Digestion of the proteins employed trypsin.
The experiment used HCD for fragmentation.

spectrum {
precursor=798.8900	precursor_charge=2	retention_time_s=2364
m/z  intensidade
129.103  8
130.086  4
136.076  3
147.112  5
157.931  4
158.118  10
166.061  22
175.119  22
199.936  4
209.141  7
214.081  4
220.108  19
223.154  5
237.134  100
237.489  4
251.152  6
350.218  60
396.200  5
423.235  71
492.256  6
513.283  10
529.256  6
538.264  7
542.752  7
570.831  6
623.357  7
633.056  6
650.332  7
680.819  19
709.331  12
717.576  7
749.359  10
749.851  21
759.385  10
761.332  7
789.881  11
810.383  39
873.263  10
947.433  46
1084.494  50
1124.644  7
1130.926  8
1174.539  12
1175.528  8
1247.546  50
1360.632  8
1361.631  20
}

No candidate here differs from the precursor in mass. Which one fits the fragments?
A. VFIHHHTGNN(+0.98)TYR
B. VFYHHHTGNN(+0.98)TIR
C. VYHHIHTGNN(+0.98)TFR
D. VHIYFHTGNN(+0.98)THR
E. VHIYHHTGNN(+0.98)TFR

Option E, VHIYHHTGNN(+0.98)TFR. b and y ion matches: 2 for A, 2 for B, 9 for C, 10 for D and 17 for E.

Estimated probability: 90%
Labelled peaks: 175.12: y1, 423.24: y3, 538.26: y4, 709.33: y6, 810.38: y7, 947.43: y8, 1084.49: y9, 542.75: y9^2, 1247.55: y10, 1360.63: y11, 680.82: y11^2, 749.36: y12^2, 237.13: b2, 350.22: b3, 513.28: b4, 650.33: b5, 1174.54: b10, 209.14: a2, 789.88: p-H2O^2, 223.15: HI-CO internal, 251.15: HI internal, 136.08: imm Y